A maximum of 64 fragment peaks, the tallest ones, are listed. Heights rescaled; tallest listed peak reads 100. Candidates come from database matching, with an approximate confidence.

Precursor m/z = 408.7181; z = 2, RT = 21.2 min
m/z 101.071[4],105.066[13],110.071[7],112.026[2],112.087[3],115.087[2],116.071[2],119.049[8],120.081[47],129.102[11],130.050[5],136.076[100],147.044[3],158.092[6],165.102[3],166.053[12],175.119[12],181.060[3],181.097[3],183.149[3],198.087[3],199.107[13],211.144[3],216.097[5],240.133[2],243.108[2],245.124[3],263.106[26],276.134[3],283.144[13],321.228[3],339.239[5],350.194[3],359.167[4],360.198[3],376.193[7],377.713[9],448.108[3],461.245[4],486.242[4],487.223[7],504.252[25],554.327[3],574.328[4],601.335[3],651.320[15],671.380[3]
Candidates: {"SQKPLPM(+15.99)": 0.50}
Explained peaks: 263.11 (y2) | 199.11 (y2-CH4SO) | 166.05 (y1) | 376.19 (y3) | 216.10 (b2) | 101.07 (imm(Q)) | 554.33 (b5) | 601.34 (y5) | 198.09 (b2-H2O)

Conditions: The sample material stems from Synechococcus elongatus PCC 7942 = FACHB-805. Recorded for this sample: strain: PCC 7942; material: isolated thylakoid membranes; genotype: wild type; medium: BG11; treatment: growth light (40 µmol photons m-2 s-1); time: 14 days. Protein digestion was performed with trypsin. Tandem mass spectra were obtained on Q Exactive.